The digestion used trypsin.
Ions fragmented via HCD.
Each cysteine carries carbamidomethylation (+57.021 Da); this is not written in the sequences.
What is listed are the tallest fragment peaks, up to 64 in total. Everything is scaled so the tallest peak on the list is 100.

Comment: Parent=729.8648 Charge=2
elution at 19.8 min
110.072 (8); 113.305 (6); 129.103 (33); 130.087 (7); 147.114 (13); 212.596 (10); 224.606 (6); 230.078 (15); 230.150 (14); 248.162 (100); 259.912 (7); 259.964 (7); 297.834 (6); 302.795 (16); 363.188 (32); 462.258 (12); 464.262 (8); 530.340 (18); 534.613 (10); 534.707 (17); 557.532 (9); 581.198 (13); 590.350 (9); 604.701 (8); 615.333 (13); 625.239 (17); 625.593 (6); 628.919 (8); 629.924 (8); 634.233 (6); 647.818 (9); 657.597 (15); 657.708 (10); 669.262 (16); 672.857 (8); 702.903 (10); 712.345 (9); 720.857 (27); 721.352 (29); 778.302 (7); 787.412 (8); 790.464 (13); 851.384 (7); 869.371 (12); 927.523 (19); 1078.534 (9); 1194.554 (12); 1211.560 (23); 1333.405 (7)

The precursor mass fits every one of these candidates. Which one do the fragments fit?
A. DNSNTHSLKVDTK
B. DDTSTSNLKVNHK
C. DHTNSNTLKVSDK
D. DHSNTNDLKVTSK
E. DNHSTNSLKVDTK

A, i.e. DNSNTHSLKVDTK. Matching b and y ions: 13 for A, 1 for B, 3 for C, 3 for D and 11 for E.

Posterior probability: 99%
Fragment assignments:
147.114 → y1 +K
248.162 → y2 +T
363.188 → y3 +D
462.258 → y4 +V
590.350 → y5 +K
790.464 → y7 +SL
927.523 → y8 +H
464.262 → y8 2+
615.333 → y11 2+ +SNT
230.078 → b2 +DN
669.262 → b6
869.371 → b8 +SL
1211.560 → b11 +KVD
129.103 → y1-H2O
130.087 → y1-NH3
230.150 → y2-H2O
1078.534 → b10-H2O
1194.554 → b11-NH3
647.818 → b12-H2O 2+
720.857 → p-H2O 2+
721.352 → p-NH3 2+
110.072 → immonium H